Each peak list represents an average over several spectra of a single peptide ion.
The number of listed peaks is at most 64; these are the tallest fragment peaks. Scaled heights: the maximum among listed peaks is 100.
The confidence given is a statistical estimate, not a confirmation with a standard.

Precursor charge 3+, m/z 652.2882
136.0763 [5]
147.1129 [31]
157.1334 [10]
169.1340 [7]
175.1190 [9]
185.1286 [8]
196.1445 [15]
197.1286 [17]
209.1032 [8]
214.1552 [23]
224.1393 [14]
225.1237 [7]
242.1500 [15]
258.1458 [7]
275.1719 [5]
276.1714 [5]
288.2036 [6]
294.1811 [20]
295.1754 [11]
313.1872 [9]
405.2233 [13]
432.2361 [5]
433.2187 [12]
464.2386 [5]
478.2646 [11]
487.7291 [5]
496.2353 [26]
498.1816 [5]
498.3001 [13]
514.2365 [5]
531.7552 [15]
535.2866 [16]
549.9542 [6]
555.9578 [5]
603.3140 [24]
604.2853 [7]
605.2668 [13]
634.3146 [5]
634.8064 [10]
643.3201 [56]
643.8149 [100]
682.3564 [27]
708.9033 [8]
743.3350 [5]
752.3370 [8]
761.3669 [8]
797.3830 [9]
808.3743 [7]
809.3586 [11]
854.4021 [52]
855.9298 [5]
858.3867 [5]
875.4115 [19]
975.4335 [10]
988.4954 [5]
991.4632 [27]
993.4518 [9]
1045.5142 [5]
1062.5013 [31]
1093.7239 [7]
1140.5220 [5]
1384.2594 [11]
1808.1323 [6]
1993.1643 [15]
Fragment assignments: 147.1129 -> y1 +K | 294.1811 -> y2 +F | 478.2646 -> y4 +PS | 535.2866 -> y5 +G | 682.3564 -> y6 +F | 797.3830 -> y7 +D | 854.4021 -> y8 +G | 991.4632 -> y9 +H | 496.2353 -> y9++ | 1062.5013 -> y10 +A | 531.7552 -> y10++ | 276.1714 -> y2-H2O | 643.3201 -> y12-H2O++ | 643.8149 -> y12-NH3++ | 157.1334 -> int(LA-CO) | 185.1286 -> int(LA) | 209.1032 -> int(AH) | 214.1552 -> int(QL-CO) | 242.1500 -> int(QL) | 313.1872 -> int(QLA) | 136.0763 -> Imm-Y
Possible sequences:
1. S[+79.9663]Y[+79.9663]LKQLAHGDFGPSFK | firm
Elemental formula: C84H125N21O29P2; Theoretical neutral mass: 1953.8427 Da; Explained intensity: 57%; Backbone bonds with an ion: 9 of 15; Protein match: Oligopeptide transport system permease protein OppB (oppB, P0AFH2); Order not fixed by the main ion series: S1-L6, P13-S14

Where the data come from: Sample species: Escherichia coli. Peptides were fragmented with HCD.